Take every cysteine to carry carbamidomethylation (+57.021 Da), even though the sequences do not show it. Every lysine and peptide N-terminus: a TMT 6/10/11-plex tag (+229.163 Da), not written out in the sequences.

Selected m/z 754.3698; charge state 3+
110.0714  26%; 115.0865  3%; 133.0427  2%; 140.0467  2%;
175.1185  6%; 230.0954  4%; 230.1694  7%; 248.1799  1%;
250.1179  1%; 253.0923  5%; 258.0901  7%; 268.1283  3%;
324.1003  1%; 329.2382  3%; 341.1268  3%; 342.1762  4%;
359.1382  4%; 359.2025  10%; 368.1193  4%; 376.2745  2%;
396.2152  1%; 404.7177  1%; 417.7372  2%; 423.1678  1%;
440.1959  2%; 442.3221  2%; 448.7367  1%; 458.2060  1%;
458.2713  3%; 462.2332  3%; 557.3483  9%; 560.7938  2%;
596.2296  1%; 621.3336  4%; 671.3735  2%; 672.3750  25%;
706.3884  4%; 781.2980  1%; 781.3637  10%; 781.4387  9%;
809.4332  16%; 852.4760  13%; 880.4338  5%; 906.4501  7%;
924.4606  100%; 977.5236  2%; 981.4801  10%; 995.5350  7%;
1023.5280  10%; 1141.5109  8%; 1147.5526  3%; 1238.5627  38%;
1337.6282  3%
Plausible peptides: {"VLDDHDVPCTVCYVPSR": "99%"}
Modifications: only the fixed ones
Calculated monoisotopic mass: 2260.0819 Da
Precursor error: +2.5 ppm
Bond coverage: 15 of 16
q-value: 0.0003
From protein: Short-chain collagen C4-like (NEMVEDRAFT_v1g124848, A7SNH5)
Observed mass: 2260.088 Da
Residues the ladder does not order: P15-S16
Labelled peaks: {"110.0714": "Imm-H", "133.0427": "Imm-C(cam)", "175.1185": "y1+", "230.0954": "int(PC-CO)", "230.1694": "intact tag", "253.0923": "int(DH)", "258.0901": "int(PC)", "324.1003": "int(CY)", "329.2382": "b1+", "341.1268": "int(PCT-H2O)", "342.1762": "y3-NH3+", "359.1382": "int(PCT)", "359.2025": "y3+", "368.1193": "int(DDH)", "396.2152": "b5-H2O++", "423.1678": "int(VCY)", "442.3221": "b2+", "458.2060": "int(VPCT)", "458.2713": "y4+", "557.3483": "b3+", "560.7938": "b8++", "621.3336": "y5+", "672.3750": "b4+", "781.2980": "int(PCTVCY)", "781.3637": "y6+", "781.4387": "a5+", "809.4332": "b5+", "880.4338": "y7+", "906.4501": "b6-H2O+", "924.4606": "b6+", "981.4801": "y8+", "995.5350": "a7+", "1023.5280": "b7+", "1141.5109": "y9+", "1238.5627": "y10+", "1337.6282": "y11+"}

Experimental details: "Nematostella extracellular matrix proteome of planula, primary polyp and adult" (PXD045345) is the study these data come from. Sampled organism(s): Nematostella vectensis. The sample: material: decellularized mesoglea (extracellular matrix). Protease: trypsin. Mass spectrometer: Q Exactive.